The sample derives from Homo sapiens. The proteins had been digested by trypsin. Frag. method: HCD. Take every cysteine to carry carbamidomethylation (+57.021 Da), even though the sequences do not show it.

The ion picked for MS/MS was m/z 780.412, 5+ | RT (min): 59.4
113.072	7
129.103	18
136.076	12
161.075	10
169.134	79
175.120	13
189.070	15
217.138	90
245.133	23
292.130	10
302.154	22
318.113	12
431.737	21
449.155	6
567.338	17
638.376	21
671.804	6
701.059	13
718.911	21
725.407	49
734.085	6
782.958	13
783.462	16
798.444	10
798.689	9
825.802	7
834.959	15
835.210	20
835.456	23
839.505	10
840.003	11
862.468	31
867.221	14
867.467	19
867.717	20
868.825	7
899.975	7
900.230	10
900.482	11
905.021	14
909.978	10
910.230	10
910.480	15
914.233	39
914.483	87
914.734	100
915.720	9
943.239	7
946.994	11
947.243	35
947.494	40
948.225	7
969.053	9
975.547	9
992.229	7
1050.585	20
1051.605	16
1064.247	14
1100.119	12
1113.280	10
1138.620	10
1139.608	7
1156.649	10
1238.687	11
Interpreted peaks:
  136.076 imm. Y
  175.120 y1
  217.138 a2
  245.133 b2
  302.154 b3
  318.113 internal GME
  431.737 y8++
  449.155 internal MGME
  567.338 y5
  638.376 y6
  718.911 y13++
  725.407 y7
  782.958 y14++
  783.462 y14++ M+1
  825.802 y21+++
  839.505 y15++
  840.003 y15++ M+1
  862.468 y8
  905.021 y16++
  969.053 y17++
  975.547 y9
  1050.585 y18++
  1100.119 y19++
  1138.620 y10
  1156.649 y20++
Best match: IMGMEFSEEKIQYLVYQMLKGLKYIHSAGVVHR, 99%
PTMs: none; Chemical formula: C178H281N45O47S3; Calculated monoisotopic mass: 3897.0144 Da; Cleavages seen: 18 of 32; From protein: Mitogen-activated protein kinase 13 (MAPK13, O15264); Protein positions: 117-149; Organism: Homo sapiens; Measured neutral mass: 3897.024 Da